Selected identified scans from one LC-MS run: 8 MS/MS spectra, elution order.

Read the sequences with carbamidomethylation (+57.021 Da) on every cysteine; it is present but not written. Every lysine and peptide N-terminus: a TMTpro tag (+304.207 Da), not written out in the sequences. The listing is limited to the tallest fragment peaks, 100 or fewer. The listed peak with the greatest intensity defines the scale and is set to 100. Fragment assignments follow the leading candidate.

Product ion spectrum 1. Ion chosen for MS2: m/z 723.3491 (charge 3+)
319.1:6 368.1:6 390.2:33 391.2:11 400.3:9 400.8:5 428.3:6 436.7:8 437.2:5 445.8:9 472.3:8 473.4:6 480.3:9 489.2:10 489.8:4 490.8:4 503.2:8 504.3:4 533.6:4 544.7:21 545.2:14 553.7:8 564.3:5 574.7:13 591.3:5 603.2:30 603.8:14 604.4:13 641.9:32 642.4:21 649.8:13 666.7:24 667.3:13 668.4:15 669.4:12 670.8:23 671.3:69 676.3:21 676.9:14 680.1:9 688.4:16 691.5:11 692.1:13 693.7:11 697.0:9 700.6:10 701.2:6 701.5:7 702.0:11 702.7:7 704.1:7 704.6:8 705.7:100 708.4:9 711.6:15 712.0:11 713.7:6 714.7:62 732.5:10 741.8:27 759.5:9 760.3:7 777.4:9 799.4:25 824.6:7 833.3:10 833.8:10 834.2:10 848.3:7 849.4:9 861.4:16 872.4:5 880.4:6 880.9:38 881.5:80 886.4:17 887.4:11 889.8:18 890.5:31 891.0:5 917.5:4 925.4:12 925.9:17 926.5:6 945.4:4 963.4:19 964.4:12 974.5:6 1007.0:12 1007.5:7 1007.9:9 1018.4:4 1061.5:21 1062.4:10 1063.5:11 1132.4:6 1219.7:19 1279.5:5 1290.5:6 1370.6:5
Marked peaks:
472.3 y4
799.4 y7 +PET
400.3 y7++
886.4 y8 +S
881.5 y16++
668.4 b3 +TFD
880.4 b5 +PD
591.3 b8++ +DAD
641.9 b9++ +T
849.4 b13++
676.3 b10-H2O++
887.4 y8 M+1
Possible identities:
1. TFDPDDADTSPETPLSR (confidence 90%)
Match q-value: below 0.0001; Organism: Streptomyces formicae; Precursor neutral mass: 2167.025 Da; Residues whose order the peaks leave open: F2-D3, P4-D5, D6-D8, P11-T13, P14-R17

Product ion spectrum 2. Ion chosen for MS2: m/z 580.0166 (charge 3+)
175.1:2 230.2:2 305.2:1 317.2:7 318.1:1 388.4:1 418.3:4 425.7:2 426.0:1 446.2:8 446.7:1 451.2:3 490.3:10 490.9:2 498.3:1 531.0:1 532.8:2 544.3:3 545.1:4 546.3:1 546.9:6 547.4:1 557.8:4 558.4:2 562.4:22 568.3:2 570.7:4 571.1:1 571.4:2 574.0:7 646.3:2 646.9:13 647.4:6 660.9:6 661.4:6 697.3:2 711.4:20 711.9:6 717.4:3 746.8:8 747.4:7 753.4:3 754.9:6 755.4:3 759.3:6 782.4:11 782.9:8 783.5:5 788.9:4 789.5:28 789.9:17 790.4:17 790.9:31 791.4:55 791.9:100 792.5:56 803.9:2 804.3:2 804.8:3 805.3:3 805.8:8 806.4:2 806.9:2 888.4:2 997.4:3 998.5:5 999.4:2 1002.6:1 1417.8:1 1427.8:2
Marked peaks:
317.2 y3 +AAR
446.2 y4 +E
646.3 y6 +AE
759.3 y7 +L
888.4 y8 +E
660.9 y9++ +K
418.3 b1 +I
490.3 b3++ +KE
546.9 b4++ +L
646.9 b6++ +AE
711.4 b7++ +E
746.8 b8++ +A
782.4 b9++ +A
Possible identities:
1. IKELAEEAAR (confidence 99%)
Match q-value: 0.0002; Organism: Streptomyces formicae; Precursor neutral mass: 1737.028 Da; Residues whose order the peaks leave open: A5-E6

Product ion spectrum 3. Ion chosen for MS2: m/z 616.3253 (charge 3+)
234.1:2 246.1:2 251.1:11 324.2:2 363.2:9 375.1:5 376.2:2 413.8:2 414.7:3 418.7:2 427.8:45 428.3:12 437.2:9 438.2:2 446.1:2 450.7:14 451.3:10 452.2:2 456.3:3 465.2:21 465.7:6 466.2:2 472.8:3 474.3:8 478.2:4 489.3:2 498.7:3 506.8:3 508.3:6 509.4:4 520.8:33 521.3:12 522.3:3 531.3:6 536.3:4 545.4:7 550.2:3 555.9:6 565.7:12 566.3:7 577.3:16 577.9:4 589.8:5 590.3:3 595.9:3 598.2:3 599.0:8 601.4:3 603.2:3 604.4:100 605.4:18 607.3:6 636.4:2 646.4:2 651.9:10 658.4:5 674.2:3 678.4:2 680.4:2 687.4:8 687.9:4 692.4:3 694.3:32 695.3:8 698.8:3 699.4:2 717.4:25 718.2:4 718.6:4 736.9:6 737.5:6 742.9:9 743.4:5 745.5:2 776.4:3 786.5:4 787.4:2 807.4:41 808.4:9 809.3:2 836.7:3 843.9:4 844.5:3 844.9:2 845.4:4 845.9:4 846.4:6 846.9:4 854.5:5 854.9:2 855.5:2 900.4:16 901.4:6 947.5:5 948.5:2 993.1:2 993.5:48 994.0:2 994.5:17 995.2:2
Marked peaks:
363.2 y3 +STR
478.2 y4 +D
607.3 y5 +E
694.3 y6 +S
807.4 y7 +I
993.5 y8 +W
565.7 y9++ +H
489.3 b2 +AL
604.4 b3 +D
717.4 b4 +L
854.5 b5 +H
427.8 b5++
520.8 b6++ +W
577.3 b7++ +I
742.9 b10++ +SED
605.4 b3 M+1
695.3 y6 M+1
718.2 b4 M+1
808.4 y7 M+1
Possible identities:
1. ALDLHWISEDSTR (confidence 99%)
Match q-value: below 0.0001; Organism: Streptomyces formicae; Precursor neutral mass: 1845.954 Da; Residues whose order the peaks leave open: A1-L2, S11-R13

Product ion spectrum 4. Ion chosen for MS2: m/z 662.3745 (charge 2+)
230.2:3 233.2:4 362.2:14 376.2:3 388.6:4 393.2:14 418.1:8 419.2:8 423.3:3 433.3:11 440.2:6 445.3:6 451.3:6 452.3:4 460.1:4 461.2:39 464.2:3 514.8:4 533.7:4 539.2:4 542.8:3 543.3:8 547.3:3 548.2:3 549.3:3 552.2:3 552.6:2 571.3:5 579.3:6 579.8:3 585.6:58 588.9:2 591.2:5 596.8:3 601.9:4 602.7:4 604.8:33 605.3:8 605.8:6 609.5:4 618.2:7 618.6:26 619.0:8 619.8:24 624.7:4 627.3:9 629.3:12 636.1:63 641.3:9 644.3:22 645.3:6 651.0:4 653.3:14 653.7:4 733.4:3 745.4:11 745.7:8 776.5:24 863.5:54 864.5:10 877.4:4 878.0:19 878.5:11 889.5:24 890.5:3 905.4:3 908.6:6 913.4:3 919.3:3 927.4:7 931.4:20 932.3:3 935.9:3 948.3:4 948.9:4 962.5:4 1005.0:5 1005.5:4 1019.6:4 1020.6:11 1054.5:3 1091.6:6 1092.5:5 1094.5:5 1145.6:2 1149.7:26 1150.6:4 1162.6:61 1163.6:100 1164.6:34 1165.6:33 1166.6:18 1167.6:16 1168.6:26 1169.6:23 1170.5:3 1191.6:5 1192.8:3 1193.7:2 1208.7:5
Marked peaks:
863.5 y7
962.5 y8 +V
362.2 b1 +G
461.2 b2 +V
629.3 b4 +PA
776.5 b5 +F
889.5 b6 +L
1020.6 b7 +M
1149.7 b8 +E
418.1 y3-NH3
433.3 a2
653.3 prec-H2O++
864.5 y7 M+1
890.5 b6 M+1
1150.6 b8 M+1
Possible identities:
1. GVPAFLMER (confidence 99%)
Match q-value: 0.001; Organism: Streptomyces formicae; Precursor neutral mass: 1322.734 Da; Residues whose order the peaks leave open: P3-A4

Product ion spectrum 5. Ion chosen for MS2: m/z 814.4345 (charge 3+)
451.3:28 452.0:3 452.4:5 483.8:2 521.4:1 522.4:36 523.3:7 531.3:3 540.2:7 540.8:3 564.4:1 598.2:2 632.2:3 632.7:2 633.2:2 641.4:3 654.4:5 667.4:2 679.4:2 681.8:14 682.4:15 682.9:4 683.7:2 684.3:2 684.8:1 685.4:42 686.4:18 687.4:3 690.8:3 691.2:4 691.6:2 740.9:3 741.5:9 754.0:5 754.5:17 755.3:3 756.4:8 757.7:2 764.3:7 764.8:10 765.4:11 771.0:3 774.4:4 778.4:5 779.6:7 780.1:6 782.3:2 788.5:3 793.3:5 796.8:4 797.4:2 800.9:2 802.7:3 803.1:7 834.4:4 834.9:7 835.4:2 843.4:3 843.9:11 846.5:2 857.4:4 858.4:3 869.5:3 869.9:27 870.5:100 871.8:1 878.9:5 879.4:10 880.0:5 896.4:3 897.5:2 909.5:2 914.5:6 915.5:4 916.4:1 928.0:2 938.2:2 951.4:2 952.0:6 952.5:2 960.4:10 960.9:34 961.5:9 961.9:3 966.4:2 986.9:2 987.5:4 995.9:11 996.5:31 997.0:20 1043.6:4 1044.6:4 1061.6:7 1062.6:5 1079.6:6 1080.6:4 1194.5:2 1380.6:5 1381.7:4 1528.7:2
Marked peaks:
451.3 y1 +K
522.4 y2 +A
685.4 y3 +Y
756.4 y4 +A
857.4 y5 +T
914.5 y6 +G
778.4 b5
909.5 b6 +M
1079.6 b8 +GI
1380.6 b11 +DSV
764.8 b12++ +F
879.4 b15++ +GTA
960.9 b16++ +Y
996.5 b17++ +A
667.4 y3-H2O
1043.6 y7-H2O
869.9 b15-H2O++
681.8 y10++ or b11-H2O++
523.3 y2 M+1
686.4 y3 M+1
915.5 y6 M+1
1080.6 b8 M+1
1381.7 b11 M+1
Possible identities:
1. STGEVMGIDSVFGTAYAK (confidence 99%)
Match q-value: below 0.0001; Organism: Streptomyces formicae; Precursor neutral mass: 2440.282 Da; Residues whose order the peaks leave open: S1-V5, G7-I8, D9-V11

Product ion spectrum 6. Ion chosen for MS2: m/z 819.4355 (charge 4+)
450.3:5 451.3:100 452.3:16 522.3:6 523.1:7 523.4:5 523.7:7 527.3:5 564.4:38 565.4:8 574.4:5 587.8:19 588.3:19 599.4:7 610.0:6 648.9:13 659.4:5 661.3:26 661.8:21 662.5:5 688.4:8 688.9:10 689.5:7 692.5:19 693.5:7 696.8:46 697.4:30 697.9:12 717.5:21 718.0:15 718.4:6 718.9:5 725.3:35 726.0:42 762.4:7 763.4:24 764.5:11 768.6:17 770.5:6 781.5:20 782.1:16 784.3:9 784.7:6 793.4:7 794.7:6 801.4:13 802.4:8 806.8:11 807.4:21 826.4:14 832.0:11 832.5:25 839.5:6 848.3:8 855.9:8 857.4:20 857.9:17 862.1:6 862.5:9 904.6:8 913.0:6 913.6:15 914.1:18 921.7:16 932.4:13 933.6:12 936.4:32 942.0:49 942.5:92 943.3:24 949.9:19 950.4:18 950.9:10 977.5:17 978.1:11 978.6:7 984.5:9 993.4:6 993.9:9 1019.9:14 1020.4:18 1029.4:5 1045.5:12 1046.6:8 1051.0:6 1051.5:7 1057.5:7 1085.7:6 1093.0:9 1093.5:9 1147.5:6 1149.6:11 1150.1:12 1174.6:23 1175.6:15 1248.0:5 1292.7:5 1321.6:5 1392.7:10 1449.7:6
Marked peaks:
451.3 y1 +K
564.4 y2 +L
692.5 y3 +Q
763.4 y4 +A
610.0 y9++
688.9 y11++ +SA
717.5 y12++ +G
781.5 y13++ +Q
832.0 y14++ +T
913.6 y15++ +Y
942.0 y16++ +G
1051.0 y18++ +FA
688.4 b3 +YGY
932.4 b5 +DE
1045.5 b6 +I
1174.6 b7 +E
1321.6 b8 +F
1392.7 b9 +A
696.8 b9++
1449.7 b10 +G
725.3 b10++
857.4 b12++ +YT
921.7 b13++ +Q
949.9 b14++ +G
1057.5 b17++ +SAG
1093.0 b18++ +A
1149.6 b19++ +I
984.5 b15-H2O++
977.5 y17++ or y6
452.3 y1 M+1
565.4 y2 M+1
693.5 y3 M+1
764.5 y4 M+1
1046.6 b6 M+1
1175.6 b7 M+1
Possible identities:
1. YGYDEIEFAGYTQGSAGAITLAQLK (confidence 99%)
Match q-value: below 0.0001; Organism: Streptomyces formicae; Precursor neutral mass: 3273.713 Da; Residues whose order the peaks leave open: Y1-Y3, D4-E5, S15-A16, T20-L21

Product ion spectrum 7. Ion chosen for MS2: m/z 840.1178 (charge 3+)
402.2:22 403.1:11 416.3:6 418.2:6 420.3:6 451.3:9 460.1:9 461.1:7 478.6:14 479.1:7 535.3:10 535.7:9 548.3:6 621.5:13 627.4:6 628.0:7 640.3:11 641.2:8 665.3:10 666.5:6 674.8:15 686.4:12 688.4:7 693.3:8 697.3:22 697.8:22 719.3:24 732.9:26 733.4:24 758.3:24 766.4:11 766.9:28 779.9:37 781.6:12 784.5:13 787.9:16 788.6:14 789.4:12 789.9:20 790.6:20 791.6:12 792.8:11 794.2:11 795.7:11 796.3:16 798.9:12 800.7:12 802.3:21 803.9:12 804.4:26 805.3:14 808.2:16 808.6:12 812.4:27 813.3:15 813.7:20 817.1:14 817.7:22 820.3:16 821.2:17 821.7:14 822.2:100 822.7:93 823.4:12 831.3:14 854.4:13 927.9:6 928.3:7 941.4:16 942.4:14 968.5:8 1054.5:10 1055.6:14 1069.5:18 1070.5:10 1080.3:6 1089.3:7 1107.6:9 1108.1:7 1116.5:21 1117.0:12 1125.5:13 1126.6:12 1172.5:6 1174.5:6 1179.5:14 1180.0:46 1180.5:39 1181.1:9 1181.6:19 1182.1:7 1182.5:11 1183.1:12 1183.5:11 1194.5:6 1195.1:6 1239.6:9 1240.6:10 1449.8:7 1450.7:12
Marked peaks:
665.3 y5
812.4 y6 +F
941.4 y7 +E
1054.5 y8 +L
1125.5 y9 +A
1239.6 y10 +N
1449.8 y12 +PL
1069.5 b7
535.3 b7++
640.3 b9++ +PL
697.3 b10++ +N
732.9 b11++ +A
1172.5 b18++
688.4 b10-H2O++
813.3 y6 M+1
1070.5 b7 M+1
1126.6 y9 M+1
Possible identities:
1. HRDGGELPLNALEFFTELR (confidence 90%)
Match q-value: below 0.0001; Organism: Streptomyces formicae; Precursor neutral mass: 2517.332 Da; Residues whose order the peaks leave open: H1-L7, P8-L9, F15-L18

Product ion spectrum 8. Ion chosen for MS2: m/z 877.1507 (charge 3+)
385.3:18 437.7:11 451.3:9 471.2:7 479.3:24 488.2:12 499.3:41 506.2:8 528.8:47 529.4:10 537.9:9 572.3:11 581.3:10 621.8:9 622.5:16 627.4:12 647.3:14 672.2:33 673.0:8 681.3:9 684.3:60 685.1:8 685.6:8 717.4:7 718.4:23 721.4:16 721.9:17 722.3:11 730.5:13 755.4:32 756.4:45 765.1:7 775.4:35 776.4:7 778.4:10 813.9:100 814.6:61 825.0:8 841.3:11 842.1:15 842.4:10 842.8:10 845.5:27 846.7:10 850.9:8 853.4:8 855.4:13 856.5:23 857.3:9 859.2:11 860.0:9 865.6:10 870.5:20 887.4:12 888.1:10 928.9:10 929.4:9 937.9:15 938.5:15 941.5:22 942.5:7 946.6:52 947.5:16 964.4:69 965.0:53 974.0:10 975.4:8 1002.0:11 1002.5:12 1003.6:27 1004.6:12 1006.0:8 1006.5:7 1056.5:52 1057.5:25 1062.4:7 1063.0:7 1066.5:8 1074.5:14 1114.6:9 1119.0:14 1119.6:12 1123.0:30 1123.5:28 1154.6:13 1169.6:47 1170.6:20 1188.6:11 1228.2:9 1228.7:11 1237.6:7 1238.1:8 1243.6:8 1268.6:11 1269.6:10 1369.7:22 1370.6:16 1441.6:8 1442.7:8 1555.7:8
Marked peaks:
385.3 y3 +PLR
499.3 y4 +N
627.4 y5 +Q
684.3 y6 +G
755.4 y7 +A
856.5 y8 +T
1003.6 y9 +F
1074.5 y10 +A
537.9 y10++
1188.6 y11 +N
717.4 b4
845.5 b6 +GA
946.6 b7 +T
1243.6 b10 +PAE
672.2 b11++ +V
721.4 b12++ +V
778.4 b13++ +N
813.9 b14++ +A
887.4 b15++ +F
974.0 b17++ +TA
1002.5 b18++ +G
1123.0 b20++ +QN
1228.7 b22++ +PL
1369.7 y13-NH3
756.4 b5-H2O
964.4 b17-H2O++
857.3 y8 M+1
947.5 b7 M+1
1004.6 y9 M+1
1370.6 y13-NH3 M+1
Possible identities:
1. LDLAGATPAEVVNAFTAGQNPLR (confidence 99%)
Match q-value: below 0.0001; Organism: Streptomyces formicae; Precursor neutral mass: 2628.430 Da; Residues whose order the peaks leave open: L1-A4, G5-A6, P8-E10, P21-L22

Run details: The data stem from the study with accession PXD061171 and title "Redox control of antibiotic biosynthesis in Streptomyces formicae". The sample under study is from Streptomyces formicae. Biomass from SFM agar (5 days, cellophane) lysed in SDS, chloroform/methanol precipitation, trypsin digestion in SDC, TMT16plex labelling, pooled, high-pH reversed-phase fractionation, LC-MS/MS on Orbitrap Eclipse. Recorded for this sample: material: whole-cell biomass; medium: SFM agar; time: 5 days growth. Protease for the digest: trypsin. Instrument: Orbitrap Eclipse (fragmentation by CID). Low-resolution MS/MS; allow 0.5 m/z on fragment masses.